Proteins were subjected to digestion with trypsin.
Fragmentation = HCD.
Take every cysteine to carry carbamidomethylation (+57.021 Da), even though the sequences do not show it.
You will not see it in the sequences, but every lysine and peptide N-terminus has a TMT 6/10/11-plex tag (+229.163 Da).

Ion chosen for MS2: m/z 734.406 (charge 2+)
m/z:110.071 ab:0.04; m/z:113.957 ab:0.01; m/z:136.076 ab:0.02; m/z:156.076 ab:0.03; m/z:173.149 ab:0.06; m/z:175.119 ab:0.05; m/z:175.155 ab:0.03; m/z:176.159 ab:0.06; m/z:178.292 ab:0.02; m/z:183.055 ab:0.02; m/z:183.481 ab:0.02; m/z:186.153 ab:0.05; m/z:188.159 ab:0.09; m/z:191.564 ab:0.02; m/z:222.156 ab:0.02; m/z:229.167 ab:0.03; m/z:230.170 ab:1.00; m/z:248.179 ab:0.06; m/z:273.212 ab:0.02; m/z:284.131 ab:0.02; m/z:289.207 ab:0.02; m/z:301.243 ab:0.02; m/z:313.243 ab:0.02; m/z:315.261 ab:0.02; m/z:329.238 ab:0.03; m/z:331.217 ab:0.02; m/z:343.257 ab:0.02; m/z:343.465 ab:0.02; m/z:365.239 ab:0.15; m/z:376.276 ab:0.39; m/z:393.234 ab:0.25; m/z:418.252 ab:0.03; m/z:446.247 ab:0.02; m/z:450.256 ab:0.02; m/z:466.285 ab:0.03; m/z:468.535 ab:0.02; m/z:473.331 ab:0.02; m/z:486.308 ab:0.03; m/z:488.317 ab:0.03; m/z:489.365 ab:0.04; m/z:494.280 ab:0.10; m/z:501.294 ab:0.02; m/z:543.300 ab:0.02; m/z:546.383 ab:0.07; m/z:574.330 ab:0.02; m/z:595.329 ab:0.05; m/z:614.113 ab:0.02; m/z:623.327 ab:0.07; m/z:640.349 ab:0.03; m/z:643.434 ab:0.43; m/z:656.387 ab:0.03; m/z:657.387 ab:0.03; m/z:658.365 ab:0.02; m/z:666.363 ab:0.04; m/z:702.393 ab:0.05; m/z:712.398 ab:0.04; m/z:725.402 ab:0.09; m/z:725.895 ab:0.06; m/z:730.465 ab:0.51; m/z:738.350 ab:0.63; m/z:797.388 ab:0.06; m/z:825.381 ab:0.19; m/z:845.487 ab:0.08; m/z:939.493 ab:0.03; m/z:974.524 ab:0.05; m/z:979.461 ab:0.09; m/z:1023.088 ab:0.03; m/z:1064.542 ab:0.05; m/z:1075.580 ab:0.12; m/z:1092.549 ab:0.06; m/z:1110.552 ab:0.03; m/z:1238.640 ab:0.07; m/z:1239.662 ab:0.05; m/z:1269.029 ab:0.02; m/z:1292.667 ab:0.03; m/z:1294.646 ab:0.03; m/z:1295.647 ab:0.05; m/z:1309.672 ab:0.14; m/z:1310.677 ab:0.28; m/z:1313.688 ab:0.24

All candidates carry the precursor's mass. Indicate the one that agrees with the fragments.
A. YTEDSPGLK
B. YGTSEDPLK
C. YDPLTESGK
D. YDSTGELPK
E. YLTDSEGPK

Answer: A

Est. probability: 99%
Assigned peaks: [(230.170, "whole tag"), (738.350, "b4"), (730.465, "y5"), (643.434, "y4"), (376.276, "y1"), (393.234, "b1"), (825.381, "b5"), (365.239, "a1"), (1075.580, "y8"), (494.280, "b2"), (725.402, "precursor-H2O++"), (979.461, "b7"), (845.487, "y6"), (623.327, "b3"), (546.383, "y3"), (1092.549, "b8"), (797.388, "a5"), (725.895, "precursor-NH3++"), (595.329, "a3"), (1064.542, "a8"), (974.524, "y7"), (489.365, "y2"), (466.285, "a2"), (136.076, "imm. Y")]